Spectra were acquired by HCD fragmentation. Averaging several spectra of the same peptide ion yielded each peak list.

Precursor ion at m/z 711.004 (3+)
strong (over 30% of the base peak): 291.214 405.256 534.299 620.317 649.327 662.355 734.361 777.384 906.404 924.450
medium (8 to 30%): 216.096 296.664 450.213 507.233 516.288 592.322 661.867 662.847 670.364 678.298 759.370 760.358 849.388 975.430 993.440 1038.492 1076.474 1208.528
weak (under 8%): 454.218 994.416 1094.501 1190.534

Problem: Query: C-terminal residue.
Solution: K, that is, lysine.

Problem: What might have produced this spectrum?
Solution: {"(+144.10)-SAM(+15.99)GINNGSTNFQDENK(+144.10)": "99%"}

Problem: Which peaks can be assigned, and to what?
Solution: 216.096 internal-TN, 291.214 y1, 405.256 y2, 450.213 b3, 454.218 y6-NH3++, 507.233 b4, 516.288 y3-H2O, 534.299 y3, 592.322 a5, 620.317 b5, 649.327 y4, 670.364 b6-CH4SO, 734.361 b6, 759.370 y5-H2O, 760.358 y5-NH3, 777.384 y5, 906.404 y15-NH3++, 924.450 y6, 975.430 b9-NH3, 1038.492 y7, 1076.474 b10-NH3

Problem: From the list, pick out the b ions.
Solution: b3, b4, b5 and b6.

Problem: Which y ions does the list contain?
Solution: y1, y2, y3, y4, y5, y6 and y7.